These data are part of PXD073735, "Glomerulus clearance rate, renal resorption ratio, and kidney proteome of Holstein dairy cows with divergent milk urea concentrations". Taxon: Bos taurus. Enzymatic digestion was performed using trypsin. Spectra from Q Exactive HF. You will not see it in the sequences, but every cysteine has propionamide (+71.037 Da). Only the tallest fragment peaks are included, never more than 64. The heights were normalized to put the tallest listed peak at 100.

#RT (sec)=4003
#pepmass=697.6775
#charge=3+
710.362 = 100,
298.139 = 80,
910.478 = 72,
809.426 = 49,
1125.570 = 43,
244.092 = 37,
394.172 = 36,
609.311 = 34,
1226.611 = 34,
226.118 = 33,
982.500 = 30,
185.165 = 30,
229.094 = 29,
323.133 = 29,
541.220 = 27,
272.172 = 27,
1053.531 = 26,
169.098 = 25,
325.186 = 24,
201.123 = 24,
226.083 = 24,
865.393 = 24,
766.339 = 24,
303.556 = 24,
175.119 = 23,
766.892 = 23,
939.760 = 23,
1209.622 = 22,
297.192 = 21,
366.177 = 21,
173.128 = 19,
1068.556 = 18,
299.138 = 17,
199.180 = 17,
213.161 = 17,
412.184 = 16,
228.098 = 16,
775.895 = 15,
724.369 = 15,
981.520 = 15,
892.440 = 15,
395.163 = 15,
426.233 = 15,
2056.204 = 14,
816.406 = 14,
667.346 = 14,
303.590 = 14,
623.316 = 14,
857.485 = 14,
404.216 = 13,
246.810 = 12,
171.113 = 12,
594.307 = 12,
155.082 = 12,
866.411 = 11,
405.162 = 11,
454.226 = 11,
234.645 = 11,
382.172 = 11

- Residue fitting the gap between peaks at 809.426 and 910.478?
  Here the gap is 101.052, a match for threonine (T) with its residue mass of 101.048.

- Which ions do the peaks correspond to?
  internal PG = 155.082 | internal PA = 169.098 | internal AV = 171.113 | internal VT-CO = 173.128 | y1 = 175.119 | internal VT = 201.123 | b2-H2O = 226.083 | internal PGA = 226.118 | b2 = 244.092 | internal PAE = 298.139 | b3-H2O = 323.133 | internal PGAV = 325.186 | b4-H2O = 394.172 | b4-NH3 = 395.163 | b4 = 412.184 | internal PGAVT = 426.233 | b5 = 541.220 | y4 = 609.311 | y5 = 710.362 | b8 = 766.339 | y15-H2O²⁺ = 766.892 | y15²⁺ = 775.895 | y6 = 809.426 | b9 = 865.393 | y7 = 910.478 | y8 = 981.520 | y9 = 1068.556 | y10 = 1125.570 | y11 = 1226.611

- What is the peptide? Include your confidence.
  ENPAEPGAVTGSATVTTFWR
Assignment confidence: 99%

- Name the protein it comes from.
  Aspartate dehydrogenase domain-containing protein (ASPDH, A0AAA9SND2), residues 323 to 342.

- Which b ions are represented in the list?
  b2, b4, b5, b8 and b9.